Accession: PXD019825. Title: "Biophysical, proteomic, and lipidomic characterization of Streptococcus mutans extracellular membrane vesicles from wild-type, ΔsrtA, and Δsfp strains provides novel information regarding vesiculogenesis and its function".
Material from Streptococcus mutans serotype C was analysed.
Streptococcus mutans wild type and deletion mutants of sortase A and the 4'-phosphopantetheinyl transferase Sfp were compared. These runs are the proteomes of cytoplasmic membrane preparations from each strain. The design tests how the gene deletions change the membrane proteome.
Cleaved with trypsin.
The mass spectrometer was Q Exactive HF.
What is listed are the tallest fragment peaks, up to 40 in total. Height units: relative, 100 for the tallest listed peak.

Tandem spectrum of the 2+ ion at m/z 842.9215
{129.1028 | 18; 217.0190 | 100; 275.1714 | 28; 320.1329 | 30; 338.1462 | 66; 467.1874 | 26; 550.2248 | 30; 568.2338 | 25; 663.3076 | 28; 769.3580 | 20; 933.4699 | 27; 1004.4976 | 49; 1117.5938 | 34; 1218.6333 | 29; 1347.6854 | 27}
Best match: EAHETIAQAMNTIGAK
Probability: 90%
Mods: none
Chemical formula: C70H117N21O25S
Theoretical neutral mass: 1683.8250 Da
Precursor mass error: +2.0 ppm
Bond coverage: 6 of 15
Organism: Streptococcus mutans
Precursor neutral mass: 1683.828 Da
Order not fixed by the main ion series: E1-H3, Q8-I13, G14-K16
Fragment annotation: 338.15 (b3), 1004.50 (y10), 1117.59 (y11), 320.13 (b3-H2O), 550.22 (b5-H2O), 1218.63 (y12), 275.17 (y3), 663.31 (b6-H2O), 933.47 (y9), 1347.69 (y13), 467.19 (b4), 568.23 (b5), 129.10 (y1-H2O)